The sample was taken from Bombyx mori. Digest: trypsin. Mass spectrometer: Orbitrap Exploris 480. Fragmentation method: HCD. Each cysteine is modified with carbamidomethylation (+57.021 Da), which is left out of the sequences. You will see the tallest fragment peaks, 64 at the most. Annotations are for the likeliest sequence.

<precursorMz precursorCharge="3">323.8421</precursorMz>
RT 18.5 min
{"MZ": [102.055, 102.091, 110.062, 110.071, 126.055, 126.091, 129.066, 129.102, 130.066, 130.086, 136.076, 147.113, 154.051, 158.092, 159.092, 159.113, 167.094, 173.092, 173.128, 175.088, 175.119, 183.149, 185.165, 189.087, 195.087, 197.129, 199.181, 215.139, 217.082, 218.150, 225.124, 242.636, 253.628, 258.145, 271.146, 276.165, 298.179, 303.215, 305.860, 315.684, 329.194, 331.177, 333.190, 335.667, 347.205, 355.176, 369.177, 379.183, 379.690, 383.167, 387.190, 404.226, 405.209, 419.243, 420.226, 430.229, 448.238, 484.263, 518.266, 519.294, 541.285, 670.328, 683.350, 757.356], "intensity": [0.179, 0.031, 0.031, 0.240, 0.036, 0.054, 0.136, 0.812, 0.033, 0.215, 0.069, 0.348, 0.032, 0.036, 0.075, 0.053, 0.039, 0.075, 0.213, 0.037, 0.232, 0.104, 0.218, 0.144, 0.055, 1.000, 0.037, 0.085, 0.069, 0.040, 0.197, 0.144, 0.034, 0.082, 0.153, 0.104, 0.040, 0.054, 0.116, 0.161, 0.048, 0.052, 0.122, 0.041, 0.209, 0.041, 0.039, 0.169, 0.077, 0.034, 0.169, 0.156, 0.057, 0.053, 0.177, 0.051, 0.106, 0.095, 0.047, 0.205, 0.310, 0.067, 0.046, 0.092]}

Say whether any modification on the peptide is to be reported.
No, there is none to report.

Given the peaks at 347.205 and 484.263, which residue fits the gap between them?
Observed difference: 137.058. Matching residue: histidine (H). Residue mass: 137.059.

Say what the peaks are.
541.29 y5, 110.07 H immonium, 175.12 y1, 185.17 a2, 347.21 y3, 102.06 E immonium, 379.18 y7^2, 271.15 y5^2, 242.64 y4^2, 276.17 y2, 484.26 y4, 757.36 y7, 670.33 y6, 329.19 y3-H2O, 335.67 y6^2, 158.09 y1-NH3

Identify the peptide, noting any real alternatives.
{"LVSEGHATR": 0.99}

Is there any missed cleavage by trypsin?
Missed sites: 0.

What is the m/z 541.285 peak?
At m/z 541.285 the ion is y5, which denotes the last 5 residues (GHATR), charge 1+.